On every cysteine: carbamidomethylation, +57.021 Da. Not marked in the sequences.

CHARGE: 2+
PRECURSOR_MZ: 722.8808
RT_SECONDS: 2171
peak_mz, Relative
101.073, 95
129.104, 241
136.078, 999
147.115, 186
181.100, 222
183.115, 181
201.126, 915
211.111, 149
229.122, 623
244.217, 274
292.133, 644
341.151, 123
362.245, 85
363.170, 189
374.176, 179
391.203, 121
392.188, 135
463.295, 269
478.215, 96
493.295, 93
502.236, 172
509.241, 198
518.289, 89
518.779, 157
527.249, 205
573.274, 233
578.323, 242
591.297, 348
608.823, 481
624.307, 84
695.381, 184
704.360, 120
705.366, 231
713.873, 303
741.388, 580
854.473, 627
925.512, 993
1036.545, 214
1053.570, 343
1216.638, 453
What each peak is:
* 136.078 = imm Y
* 925.512 = y8+
* 201.126 = a2+
* 292.133 = int. YQ
* 854.473 = y7+
* 229.122 = b2+
* 741.388 = y6+
* 608.823 = y10++
* 1216.638 = y10+
* 1053.570 = y9+
* 713.873 = precursor-H2O++
* 463.295 = y4+
* 578.323 = y5+
* 129.104 = y1-H2O+
* 573.274 = b5-H2O+
* 1036.545 = y9-NH3+
* 363.170 = int. YQA
* 147.115 = y1+
* 374.176 = b3-H2O+
* 502.236 = b4-H2O+
* 518.779 = y9-NH3++
* 211.111 = b2-H2O+
* 392.188 = b3+
* 391.203 = int. VYQ
* 101.073 = imm Q
* 518.289 = y9-H2O++
* 362.245 = y3+
Best hit: EVYQALYDTSKK
Conf.: secure, 99%
Modifications: none
Molecular formula: C65H101N15O22
Error: +15.6 ppm
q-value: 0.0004
Precursor neutral mass: 1443.747 Da
Residues the ladder does not order: E1-V2, S10-K11

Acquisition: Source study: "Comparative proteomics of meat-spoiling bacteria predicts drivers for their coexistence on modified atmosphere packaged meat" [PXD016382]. Experimental condition: material: bacterial cells; medium: meat simulation medium; time: exponential growth phase. Protease used: trypsin. Peptides were fragmented with HCD and the spectra were recorded on Q Exactive HF-X.